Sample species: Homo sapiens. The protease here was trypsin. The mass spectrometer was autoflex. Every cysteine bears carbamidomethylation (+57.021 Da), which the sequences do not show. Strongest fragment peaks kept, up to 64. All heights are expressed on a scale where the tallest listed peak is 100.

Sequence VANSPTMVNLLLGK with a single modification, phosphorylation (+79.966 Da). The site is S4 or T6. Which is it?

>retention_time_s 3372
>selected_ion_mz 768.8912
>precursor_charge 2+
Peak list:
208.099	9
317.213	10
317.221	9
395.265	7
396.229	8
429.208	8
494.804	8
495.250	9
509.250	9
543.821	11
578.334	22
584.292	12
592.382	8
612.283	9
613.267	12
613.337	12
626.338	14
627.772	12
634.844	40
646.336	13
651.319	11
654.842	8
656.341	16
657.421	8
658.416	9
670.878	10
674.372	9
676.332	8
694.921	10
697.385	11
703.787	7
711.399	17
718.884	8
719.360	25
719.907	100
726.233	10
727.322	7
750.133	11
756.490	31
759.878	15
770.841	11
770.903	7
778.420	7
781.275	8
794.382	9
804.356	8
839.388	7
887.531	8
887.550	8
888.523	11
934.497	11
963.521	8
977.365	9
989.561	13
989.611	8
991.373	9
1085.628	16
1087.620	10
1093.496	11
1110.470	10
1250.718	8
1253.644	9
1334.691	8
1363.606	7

Localized to S4: VANS(ph)PTMVNLLLGK. With the modification on S4 there is a fit to y9++ at 494.804 and y10+ at 1085.628; with it on T6 there is not.

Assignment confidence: 0.99
Peak identities: 317.221 -> y3+ | 494.804 -> y9++ | 634.844 -> y12-H3PO4++ | 656.341 -> internal-PTMVNL | 657.421 -> y6+ | 719.360 -> y13++ | 719.907 -> precursor-H3PO4++ | 756.490 -> y7+ | 759.878 -> precursor-H2O++ | 781.275 -> b7+ | 887.531 -> y8+ | 977.365 -> b9-NH3+ | 1085.628 -> y10+